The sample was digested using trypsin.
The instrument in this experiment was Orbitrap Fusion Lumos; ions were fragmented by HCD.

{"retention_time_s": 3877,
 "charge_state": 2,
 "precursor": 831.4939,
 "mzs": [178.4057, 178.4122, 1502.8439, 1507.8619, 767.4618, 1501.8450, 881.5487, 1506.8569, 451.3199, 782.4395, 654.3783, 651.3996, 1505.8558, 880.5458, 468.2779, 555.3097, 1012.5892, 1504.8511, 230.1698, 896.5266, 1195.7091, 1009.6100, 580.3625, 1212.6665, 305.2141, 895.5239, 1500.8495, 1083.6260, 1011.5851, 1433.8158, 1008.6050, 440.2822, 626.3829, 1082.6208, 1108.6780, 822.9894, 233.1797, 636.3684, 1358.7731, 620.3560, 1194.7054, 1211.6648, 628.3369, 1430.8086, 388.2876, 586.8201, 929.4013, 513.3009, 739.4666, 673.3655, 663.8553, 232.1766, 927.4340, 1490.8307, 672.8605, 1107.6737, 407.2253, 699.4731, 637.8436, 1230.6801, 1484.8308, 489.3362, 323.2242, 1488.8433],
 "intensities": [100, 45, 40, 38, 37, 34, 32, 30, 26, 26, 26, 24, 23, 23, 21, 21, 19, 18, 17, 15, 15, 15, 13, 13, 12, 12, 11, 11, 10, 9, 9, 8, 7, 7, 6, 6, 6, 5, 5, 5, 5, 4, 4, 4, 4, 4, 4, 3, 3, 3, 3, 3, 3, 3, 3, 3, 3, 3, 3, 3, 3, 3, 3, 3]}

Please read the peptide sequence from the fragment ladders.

A neutral mass of 1660.973 Da follows from the precursor at m/z 831.4939 with charge 2+.

y series, read from the C-terminus, beginning at water plus a proton (19.018):
y1 451.3199: +432.3021 = K(+304.21)
y2 580.3625: +129.0426 = E
y3 651.3996: +71.0371 = A
y4 782.4395: +131.0399 = M
y5 895.5239: +113.0844 = L/I
y6 1008.6050: +113.0811 = L/I
y7 1107.6737: +99.0687 = V
y8 1194.7054: +87.0317 = S
Going from the last y ion to the whole peptide (MH+): 467.28 = Y with the terminal +304.21

b ladder, starting at 1.007 for a proton, read from the N-terminus:
b1 468.2779: +467.2706 = Y with the terminal +304.21
b2 555.3097: +87.0318 = S
b3 654.3783: +99.0686 = V
b4 767.4618: +113.0835 = L/I
b5 880.5458: +113.0840 = L/I
b6 1011.5851: +131.0393 = M
b7 1082.6208: +71.0357 = A
b8 1211.6648: +129.0440 = E
(MH+ - H2O) less the final b ion: 432.31 = K(+304.21)

Spectrum assigned to (+304.21)-YSVLIMAEK(+304.21) (calc. 1660.972 Da). Caveat: nothing in these steps tells L from I.

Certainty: 99%
Peak identities:
mz,ion
767.4618,b4+
451.3199,y1+
782.4395,y4+
654.3783,b3+
651.3996,y3+
880.5458,b5+
468.2779,b1+
555.3097,b2+
580.3625,y2+
305.2141,intact tag
895.5239,y5+
1011.5851,b6+
1008.6050,y6+
440.2822,a1+
626.3829,a3+
1082.6208,b7+
636.3684,b3-H2O+
1194.7054,y8+
1211.6648,b8+
739.4666,a4+
1107.6737,y7+